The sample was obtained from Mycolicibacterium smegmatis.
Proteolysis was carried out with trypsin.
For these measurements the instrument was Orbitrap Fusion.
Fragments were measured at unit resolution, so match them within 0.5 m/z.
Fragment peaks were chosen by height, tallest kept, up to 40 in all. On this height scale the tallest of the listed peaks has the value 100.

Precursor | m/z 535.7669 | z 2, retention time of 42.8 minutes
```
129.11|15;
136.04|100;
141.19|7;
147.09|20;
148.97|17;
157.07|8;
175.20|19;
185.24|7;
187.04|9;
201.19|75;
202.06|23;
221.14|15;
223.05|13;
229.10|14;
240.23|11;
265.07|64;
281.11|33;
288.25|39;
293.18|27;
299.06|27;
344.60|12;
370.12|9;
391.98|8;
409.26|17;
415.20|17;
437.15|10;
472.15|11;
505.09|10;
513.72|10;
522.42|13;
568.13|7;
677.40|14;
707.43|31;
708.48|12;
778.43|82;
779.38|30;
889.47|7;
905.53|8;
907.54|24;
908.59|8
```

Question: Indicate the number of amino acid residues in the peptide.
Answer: A total of 9 residues.

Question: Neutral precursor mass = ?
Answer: The m/z less the proton mass (1.00728), all multiplied by 2, is 1069.519 Da.

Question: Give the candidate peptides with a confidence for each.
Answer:
#1 YEAGQISFR (99%)

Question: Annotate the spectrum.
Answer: 778.43 y7; 265.07 a2; 707.43 y6; 779.38 y7 13C; 293.18 b2; 907.54 y8; 175.20 y1; 409.26 y3; 522.42 y4; 708.48 y6 13C; 157.07 y1-H2O; 908.59 y8 13C; 889.47 y8-H2O

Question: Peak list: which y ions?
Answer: y1, y3, y4, y6, y7 and y8.